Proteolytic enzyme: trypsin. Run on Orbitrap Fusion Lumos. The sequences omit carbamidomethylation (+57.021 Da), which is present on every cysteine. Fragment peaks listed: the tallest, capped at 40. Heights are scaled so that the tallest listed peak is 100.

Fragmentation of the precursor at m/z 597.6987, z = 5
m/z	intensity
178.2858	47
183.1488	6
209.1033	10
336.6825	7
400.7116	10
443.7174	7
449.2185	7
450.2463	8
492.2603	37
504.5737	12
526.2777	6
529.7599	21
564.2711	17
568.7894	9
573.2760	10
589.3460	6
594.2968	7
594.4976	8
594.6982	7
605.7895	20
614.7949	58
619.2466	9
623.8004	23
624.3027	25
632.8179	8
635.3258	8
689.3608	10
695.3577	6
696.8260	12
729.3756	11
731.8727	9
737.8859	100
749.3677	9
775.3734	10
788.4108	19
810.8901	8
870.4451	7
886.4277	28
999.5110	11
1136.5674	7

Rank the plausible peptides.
{"HAVIHNQSNGSTYTPLQHIHNGQGAFR": "99%"}

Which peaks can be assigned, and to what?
{"y(13)(2+)": 737.8859, "b(12)-H2O(2+)": 614.7949, "y(13)(3+)": 492.2603, "y(8)": 886.4277, "y(11)-NH3(2+)": 624.3027, "b(12)(2+)": 623.8004, "b(10)(2+)": 529.7599, "y(14)(2+)": 788.4108, "b(11)-H2O(2+)": 564.2711, "y(9)": 999.5110, "y(13)-NH3(2+)": 729.3756, "y(12)(2+)": 689.3608, "b(7)(2+)": 400.7116, "b(11)(2+)": 573.2760, "b(2)": 209.1033, "y(7)": 749.3677, "y(10)(2+)": 568.7894, "y(11)(2+)": 632.8179, "prec-NH3(5+) 13C": 594.4976, "y(6)": 635.3258, "y(4)": 450.2463, "y(8)(2+)": 443.7174, "prec-NH3(5+) 13C2": 594.6982, "b(6)(2+)": 336.6825, "y(10)": 1136.5674, "prec-NH3(5+)": 594.2968, "internal-PLQHI": 589.3460}

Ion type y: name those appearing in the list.
y4, y6, y7, y8, y9, y10, y11, y12, y13 and y14.

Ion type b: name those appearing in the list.
b2, b6, b7, b10, b11 and b12.

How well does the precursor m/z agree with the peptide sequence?
The expected m/z is 597.6983, making the error +0.7 ppm.

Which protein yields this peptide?
2-oxoglutarate dehydrogenase E1 component (sucA, P0AFG5), residues 627 to 653.